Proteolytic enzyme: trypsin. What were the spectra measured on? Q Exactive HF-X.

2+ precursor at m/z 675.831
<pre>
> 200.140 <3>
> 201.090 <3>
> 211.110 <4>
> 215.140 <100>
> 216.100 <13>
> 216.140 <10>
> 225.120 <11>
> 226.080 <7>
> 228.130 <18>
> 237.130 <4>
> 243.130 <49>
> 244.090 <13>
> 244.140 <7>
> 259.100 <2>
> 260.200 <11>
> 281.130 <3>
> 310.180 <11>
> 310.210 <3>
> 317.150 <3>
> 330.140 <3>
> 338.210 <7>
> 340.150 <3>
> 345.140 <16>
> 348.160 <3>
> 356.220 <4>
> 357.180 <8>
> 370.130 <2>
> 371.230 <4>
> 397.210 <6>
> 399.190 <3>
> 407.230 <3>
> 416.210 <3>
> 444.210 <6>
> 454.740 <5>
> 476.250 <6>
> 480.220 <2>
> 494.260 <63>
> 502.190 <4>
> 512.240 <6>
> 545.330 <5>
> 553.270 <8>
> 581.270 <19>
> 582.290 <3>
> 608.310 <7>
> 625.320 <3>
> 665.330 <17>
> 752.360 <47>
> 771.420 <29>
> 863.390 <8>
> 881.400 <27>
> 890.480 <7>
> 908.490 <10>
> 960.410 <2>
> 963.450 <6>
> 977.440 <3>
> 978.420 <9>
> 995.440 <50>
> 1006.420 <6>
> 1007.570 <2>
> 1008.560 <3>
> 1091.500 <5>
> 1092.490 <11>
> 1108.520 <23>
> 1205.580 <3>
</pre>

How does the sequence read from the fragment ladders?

The neutral mass of the precursor (m/z 675.831, 2+) is 1349.647 Da.

y ions: C-terminus first, starting mass water plus a proton (19.018):
y2 310.180: +291.162 = possibly K + Y (order not shown)
y3 397.210: +87.030 = S
y4 494.260: +97.050 = P
y5 608.310: +114.050 = N
y6 665.330: +57.020 = G
y7 752.360: +87.030 = S
y8 881.400: +129.040 = E
y9 995.440: +114.040 = N
y10 1108.520: +113.080 = L/I
Delta mass, final y ion to intact peptide (MH+): 242.13 = possibly E + L/I, or K + N (order not shown)

Here is the b series, read from the N-terminus and starting from a proton (1.007):
b2 243.130: +242.123 = possibly E + L/I, or K + N (order not shown)
b3 356.220: +113.090 = L/I

So far the sequence reads [gap 242.123]LNESGNPS[gap 291.162], with masses in place of the unread parts. Any L could be I.

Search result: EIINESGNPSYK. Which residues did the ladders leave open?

EI accounts for the 242.123 gap (calc. 242.127).
YK accounts for the 291.162 gap (calc. 291.158).
The peptide's calculated mass is 1349.646 Da.

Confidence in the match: secure
Annotated peaks: 215.140 [a2] | 225.120 [b2-H2O] | 243.130 [b2] | 310.180 [y2] | 338.210 [b3-H2O] | 356.220 [b3] | 357.180 [int INE] | 397.210 [y3] | 444.210 [int INES] | 476.250 [y4-H2O] | 494.260 [y4] | 608.310 [y5] | 665.330 [y6] | 752.360 [y7] | 863.390 [y8-H2O] | 881.400 [y8] | 977.440 [y9-H2O] | 978.420 [y9-NH3] | 995.440 [y9] | 1091.500 [y10-NH3] | 1108.520 [y10]